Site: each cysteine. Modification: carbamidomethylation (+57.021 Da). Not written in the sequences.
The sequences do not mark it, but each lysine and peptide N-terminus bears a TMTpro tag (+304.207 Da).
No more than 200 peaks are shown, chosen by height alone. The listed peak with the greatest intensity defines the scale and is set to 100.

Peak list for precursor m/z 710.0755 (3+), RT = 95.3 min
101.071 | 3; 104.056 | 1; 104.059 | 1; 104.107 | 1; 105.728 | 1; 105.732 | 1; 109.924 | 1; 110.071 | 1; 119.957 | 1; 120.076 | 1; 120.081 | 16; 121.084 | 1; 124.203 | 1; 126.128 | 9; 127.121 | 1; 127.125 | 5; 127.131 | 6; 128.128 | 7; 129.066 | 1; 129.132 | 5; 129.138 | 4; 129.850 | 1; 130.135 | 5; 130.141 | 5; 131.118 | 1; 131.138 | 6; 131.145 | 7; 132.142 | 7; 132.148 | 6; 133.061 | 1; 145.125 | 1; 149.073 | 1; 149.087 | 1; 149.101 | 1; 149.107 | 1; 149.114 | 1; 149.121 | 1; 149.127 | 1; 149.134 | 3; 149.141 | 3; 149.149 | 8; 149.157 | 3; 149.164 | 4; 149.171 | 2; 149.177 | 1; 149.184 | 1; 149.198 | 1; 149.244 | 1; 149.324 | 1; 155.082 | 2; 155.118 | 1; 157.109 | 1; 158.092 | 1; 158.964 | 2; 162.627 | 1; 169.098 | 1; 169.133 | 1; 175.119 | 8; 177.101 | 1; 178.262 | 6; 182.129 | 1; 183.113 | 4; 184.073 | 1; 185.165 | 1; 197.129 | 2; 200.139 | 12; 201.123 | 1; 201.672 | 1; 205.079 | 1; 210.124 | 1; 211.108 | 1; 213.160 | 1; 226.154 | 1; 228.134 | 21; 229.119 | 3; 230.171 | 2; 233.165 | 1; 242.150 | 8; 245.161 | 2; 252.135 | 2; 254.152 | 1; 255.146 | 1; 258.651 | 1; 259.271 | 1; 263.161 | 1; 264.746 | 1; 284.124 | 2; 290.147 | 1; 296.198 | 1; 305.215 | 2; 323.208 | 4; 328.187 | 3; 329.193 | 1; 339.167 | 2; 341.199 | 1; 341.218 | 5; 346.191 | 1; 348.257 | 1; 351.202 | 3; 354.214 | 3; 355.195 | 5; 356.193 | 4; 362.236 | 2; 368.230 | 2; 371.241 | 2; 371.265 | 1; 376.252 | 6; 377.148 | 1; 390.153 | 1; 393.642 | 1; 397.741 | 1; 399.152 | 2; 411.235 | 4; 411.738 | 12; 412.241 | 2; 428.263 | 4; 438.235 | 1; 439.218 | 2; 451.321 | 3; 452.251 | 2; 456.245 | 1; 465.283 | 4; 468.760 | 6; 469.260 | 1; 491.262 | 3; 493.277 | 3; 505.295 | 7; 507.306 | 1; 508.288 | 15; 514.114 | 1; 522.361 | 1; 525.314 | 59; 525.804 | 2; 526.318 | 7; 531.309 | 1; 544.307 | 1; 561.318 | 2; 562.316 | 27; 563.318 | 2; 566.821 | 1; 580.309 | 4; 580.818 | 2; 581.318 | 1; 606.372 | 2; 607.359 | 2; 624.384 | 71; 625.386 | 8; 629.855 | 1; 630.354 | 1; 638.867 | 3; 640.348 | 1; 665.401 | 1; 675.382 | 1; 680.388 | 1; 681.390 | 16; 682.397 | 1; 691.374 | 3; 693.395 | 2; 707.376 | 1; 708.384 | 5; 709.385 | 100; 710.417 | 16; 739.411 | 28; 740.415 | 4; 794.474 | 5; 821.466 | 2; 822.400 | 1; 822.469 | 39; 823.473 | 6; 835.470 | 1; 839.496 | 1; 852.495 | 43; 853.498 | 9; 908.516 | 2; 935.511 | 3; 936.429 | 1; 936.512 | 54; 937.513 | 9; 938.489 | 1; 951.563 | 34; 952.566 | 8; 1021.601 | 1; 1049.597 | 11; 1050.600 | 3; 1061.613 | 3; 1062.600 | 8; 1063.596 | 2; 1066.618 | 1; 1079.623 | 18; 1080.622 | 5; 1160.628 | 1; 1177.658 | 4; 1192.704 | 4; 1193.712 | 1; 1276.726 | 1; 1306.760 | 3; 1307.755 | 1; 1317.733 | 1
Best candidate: AEGFINLQVIDVPGPVR (99%)
Mods: only the fixed ones
Formula: C91[13C]7H159N23[15N]2O27
Bond coverage: 14 of 16
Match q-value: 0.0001
Taxon: Mus musculus
Order not fixed by the main ion series: F4-I5, P15-V16
Peak annotations:
* 101.071 = Imm-Q
* 120.081 = Imm-F
* 121.084 = Imm-F isotope
* 126.128 = reporter
* 127.121 = reporter
* 127.125 = reporter
* 127.131 = reporter
* 128.128 = reporter
* 129.132 = reporter
* 129.138 = reporter
* 130.135 = reporter
* 130.141 = reporter
* 131.138 = reporter
* 131.145 = reporter
* 132.142 = reporter
* 132.148 = reporter
* 155.082 = int(PG)
* 157.109 = y(1)-H2O+
* 158.092 = y(1)-NH3+
* 169.133 = int(VP-CO)
* 175.119 = y(1)+
* 185.165 = int(VI-CO)
* 197.129 = int(VP)
* 200.139 = int(IN-CO)
* 201.123 = int(ID-CO)
* 213.160 = int(VI)
* 228.134 = int(IN)
* 229.119 = int(ID)
* 242.150 = int(LQ)
* 252.135 = int(PGP)
* 254.152 = int(VPG)
* 263.161 = y(5)++
* 305.215 = cleaved tag
* 328.187 = int(VID)
* 329.193 = int(VID) isotope
* 341.218 = int(INL)
* 348.257 = a(1)+
* 351.202 = int(VPGP)
* 354.214 = y(3)-NH3+
* 356.193 = int(NLQ)
* 371.241 = y(3)+
* 376.252 = b(1)+
* 411.235 = y(4)-NH3+
* 412.241 = y(4)-NH3+ isotope
* 428.263 = y(4)+
* 456.245 = int(QVID)
* 505.295 = b(2)+
* 508.288 = y(5)-NH3+
* 525.314 = y(5)+
* 526.318 = y(5)+ isotope
* 531.309 = y(10)-H2O++
* 544.307 = b(3)-H2O+
* 562.316 = b(3)+
* 563.318 = b(3)+ isotope
* 607.359 = y(6)-NH3+
* 624.384 = y(6)+
* 625.386 = y(6)+ isotope
* 691.374 = b(4)-H2O+
* 739.411 = y(7)+
* 740.415 = y(7)+ isotope
* 794.474 = a(5)+
* 822.469 = b(5)+
* 823.473 = b(5)+ isotope
* 835.470 = y(8)-NH3+
* 852.495 = y(8)+
* 853.498 = y(8)+ isotope
* 908.516 = a(6)+
* 936.512 = b(6)+
* 937.513 = b(6)+ isotope
* 951.563 = y(9)+
* 952.566 = y(9)+ isotope
* 1021.601 = a(7)+
* 1049.597 = b(7)+
* 1050.600 = b(7)+ isotope
* 1061.613 = y(10)-H2O+
* 1062.600 = y(10)-NH3+
* 1063.596 = y(10)-NH3+ isotope
* 1079.623 = y(10)+
* 1080.622 = y(10)+ isotope
* 1160.628 = b(8)-NH3+
* 1177.658 = b(8)+
* 1192.704 = y(11)+
* 1193.712 = y(11)+ isotope
* 1276.726 = b(9)+
* 1306.760 = y(12)+
* 1307.755 = y(12)+ isotope

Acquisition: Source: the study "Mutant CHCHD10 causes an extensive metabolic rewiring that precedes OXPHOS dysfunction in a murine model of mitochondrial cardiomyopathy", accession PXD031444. The analysed material came from Mus musculus. The sample: material: heart. The enzyme used for digestion was trypsin. Acquired on Orbitrap Fusion Lumos with HCD.